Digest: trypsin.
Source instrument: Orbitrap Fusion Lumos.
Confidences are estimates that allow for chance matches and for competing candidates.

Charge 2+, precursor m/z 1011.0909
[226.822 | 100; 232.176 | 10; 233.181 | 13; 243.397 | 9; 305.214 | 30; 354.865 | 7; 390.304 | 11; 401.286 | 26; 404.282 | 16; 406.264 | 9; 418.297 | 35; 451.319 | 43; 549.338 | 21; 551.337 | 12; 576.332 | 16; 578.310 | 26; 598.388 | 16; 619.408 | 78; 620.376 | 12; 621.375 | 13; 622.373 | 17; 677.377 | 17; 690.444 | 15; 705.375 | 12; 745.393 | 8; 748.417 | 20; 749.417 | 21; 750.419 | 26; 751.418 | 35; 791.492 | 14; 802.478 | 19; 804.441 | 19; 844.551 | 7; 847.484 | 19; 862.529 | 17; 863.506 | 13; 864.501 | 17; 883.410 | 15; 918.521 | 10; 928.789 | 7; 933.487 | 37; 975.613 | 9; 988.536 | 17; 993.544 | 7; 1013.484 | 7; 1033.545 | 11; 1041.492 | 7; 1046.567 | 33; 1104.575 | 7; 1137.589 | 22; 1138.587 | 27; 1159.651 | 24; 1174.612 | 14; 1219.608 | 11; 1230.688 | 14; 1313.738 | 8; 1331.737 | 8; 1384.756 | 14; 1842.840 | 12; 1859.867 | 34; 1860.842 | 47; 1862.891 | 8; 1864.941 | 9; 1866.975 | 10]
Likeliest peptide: (+304.21)-VGDEVEILATAPAK(+304.21) [firm]
Calculated mass: 2020.1702 Da; Precursor mass error: -1.4 ppm; Bonds covered: 11 of 13; Observed mass: 2020.167 Da; Stretches of unproven order: G2-D3, P12-A13
Peak labels: {"305.214": "intact tag", "404.282": "b1", "451.319": "y1", "576.332": "b3", "619.408": "y3", "677.377": "a4", "690.444": "y4", "705.375": "b4", "791.492": "y5", "804.441": "b5", "862.529": "y6", "933.487": "b6", "975.613": "y7", "1046.567": "b7", "1159.651": "b8", "1230.688": "b9", "1331.737": "b10", "1384.756": "b11-H2O"}